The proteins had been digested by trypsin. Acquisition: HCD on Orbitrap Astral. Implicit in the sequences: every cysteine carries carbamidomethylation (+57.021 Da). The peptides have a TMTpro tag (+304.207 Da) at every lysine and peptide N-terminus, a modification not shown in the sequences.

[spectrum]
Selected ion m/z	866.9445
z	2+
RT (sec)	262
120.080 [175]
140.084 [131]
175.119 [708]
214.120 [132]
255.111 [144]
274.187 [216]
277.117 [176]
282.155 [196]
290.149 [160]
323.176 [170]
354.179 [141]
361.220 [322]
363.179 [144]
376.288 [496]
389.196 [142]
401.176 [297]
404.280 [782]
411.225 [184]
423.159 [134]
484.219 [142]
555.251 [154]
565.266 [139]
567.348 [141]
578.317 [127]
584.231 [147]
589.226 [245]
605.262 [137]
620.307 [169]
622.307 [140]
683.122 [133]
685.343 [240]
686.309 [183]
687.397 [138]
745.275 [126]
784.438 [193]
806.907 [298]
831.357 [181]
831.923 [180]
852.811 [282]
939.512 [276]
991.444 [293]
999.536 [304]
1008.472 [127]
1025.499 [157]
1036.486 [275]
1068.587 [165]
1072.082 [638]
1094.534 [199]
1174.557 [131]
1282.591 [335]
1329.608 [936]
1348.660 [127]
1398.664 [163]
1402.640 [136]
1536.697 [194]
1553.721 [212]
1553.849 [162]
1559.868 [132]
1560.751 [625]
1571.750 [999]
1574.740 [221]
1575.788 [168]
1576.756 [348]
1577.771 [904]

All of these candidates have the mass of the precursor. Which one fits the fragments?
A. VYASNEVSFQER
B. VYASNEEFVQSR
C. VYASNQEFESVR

Candidate C. Matches (b and y ions) = 5 for A, 5 for B and 7 for C.

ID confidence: 0.99
Peak labels: immonium F at 120.080, y1 at 175.119, y2 at 274.187, y3 at 361.220, a1 at 376.288, int(ASNQ) at 401.176, b1 at 404.280, b2 at 567.348, y5-NH3 at 620.307, y8-NH3 at 991.444, y8 at 1008.472, y11 at 1329.608